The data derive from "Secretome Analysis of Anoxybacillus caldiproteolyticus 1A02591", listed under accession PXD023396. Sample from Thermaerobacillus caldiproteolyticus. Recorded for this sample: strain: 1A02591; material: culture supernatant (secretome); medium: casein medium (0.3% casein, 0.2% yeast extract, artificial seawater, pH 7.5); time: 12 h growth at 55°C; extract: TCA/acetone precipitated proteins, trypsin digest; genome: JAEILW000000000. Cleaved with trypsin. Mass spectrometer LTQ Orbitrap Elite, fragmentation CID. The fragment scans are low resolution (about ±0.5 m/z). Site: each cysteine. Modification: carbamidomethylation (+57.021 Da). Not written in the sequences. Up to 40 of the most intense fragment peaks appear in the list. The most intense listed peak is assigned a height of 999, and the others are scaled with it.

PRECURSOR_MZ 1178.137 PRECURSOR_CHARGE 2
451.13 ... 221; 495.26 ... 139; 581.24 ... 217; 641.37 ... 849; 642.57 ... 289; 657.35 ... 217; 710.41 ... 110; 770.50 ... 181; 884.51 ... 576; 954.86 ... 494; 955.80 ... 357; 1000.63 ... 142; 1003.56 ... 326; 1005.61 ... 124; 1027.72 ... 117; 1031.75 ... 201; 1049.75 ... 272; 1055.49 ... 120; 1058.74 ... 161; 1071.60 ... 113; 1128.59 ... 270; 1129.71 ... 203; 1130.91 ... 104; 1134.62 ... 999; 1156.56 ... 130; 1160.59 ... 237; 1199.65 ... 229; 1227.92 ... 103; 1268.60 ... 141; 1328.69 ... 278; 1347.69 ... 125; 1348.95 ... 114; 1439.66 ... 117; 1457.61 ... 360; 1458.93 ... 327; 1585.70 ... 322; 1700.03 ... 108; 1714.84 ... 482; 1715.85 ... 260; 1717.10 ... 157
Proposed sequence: FALDPILKEEAGAEMVPVAQVK, 0.99
Modified residues: none
Elemental formula: C107H175N25O32S
Bond coverage: 11 of 21
From protein: Menaquinol:cytochrome c reductase iron-sulfur subunit (HNR31_001821, A0A7W0BYJ4)
Position in protein: 35-56
Explained peaks: y6 (641.37); b6 (657.35); b7 (770.50); y18^2+ (954.86); y9 (1000.63); y19-H2O^2+ (1003.56); b9 (1027.72); b20^2+ (1055.49); y10 (1071.60); y11 (1128.59); y11 isotope (1129.71); b10 (1156.56); y12 (1199.65); y13 (1328.69); y14-H2O (1439.66); y14 (1457.61); y15 (1585.70); b16 (1714.84); b16 isotope (1715.85)